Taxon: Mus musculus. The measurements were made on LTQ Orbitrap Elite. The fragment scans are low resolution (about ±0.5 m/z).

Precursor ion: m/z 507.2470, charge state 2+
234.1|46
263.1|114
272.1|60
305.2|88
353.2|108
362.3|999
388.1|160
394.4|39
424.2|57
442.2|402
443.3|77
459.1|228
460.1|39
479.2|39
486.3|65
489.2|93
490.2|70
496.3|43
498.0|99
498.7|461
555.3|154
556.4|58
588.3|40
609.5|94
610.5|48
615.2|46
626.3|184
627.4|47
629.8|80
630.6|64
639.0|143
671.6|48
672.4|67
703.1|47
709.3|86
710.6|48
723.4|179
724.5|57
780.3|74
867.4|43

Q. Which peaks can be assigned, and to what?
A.
234.1: y2 +SK
305.2: y3 +A
442.2: y4 +H
555.3: y5 +I
626.3: y6 +A
723.4: y7 +P
362.3: y7^2
388.1: b3 +[-17.0265]-C[+57.0215]FP
459.1: b4 +A
709.3: b6 +IH
780.3: b7 +A
867.4: b8 +S
424.2: y4-H2O
353.2: y7-H2O^2
263.1: a2
498.0: p-H2O^2
443.3: y4 isotope
460.1: b4 isotope
556.4: y5 isotope
627.4: y6 isotope
724.5: y7 isotope

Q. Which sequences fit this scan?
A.
1) [-17.0265]-C[+57.0215]FPAIHASK: secure

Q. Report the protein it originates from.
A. Choline transporter-like protein 2 (Slc44a2, Q8BY89), residues 172 to 180.

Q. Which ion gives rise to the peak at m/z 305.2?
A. The ion y3 gives the peak at m/z 305.2; it corresponds to the last 3 residues (ASK), charge 1+.